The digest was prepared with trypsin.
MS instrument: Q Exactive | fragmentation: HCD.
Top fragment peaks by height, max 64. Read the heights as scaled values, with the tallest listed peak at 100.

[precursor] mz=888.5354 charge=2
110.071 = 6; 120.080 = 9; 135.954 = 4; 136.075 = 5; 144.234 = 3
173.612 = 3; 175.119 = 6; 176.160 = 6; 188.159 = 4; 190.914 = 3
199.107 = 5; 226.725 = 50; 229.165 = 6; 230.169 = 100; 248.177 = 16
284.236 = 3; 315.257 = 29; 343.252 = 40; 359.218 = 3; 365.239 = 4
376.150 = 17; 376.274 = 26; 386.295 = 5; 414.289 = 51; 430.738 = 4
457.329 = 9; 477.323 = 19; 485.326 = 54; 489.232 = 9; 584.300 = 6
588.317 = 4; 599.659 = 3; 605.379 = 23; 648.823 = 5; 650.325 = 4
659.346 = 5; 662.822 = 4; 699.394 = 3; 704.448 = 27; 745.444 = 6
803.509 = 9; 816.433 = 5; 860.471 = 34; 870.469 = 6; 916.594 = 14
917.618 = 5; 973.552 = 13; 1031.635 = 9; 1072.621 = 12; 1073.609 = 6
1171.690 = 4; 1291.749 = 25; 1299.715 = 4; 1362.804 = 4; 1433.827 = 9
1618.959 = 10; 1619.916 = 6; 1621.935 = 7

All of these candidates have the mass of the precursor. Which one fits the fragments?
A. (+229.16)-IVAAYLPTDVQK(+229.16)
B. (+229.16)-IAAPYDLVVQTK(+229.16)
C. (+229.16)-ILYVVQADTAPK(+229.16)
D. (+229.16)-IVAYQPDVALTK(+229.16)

Pick B, (+229.16)-IAAPYDLVVQTK(+229.16). Looking at matched b and y ions, we get 3 for A, 17 for B, 3 for C and 5 for D.

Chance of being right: 99%
Matched peaks:
376.274 → y1 +K(+229.16)
477.323 → y2 +T
605.379 → y3 +Q
704.448 → y4 +V
803.509 → y5 +V
916.594 → y6 +L
1031.635 → y7 +D
1291.749 → y9 +PY
1433.827 → y11 +AA
343.252 → b1 +(+229.16)-I
414.289 → b2 +A
485.326 → b3 +A
745.444 → b5 +PY
860.471 → b6 +D
973.552 → b7 +L
1072.621 → b8 +V
1171.690 → b9 +V
315.257 → a1
386.295 → a2
457.329 → a3
376.150 → int(PYD)
489.232 → int(PYDL)
136.075 → imm(Y)
230.169 → whole tag
1073.609 → b8 13C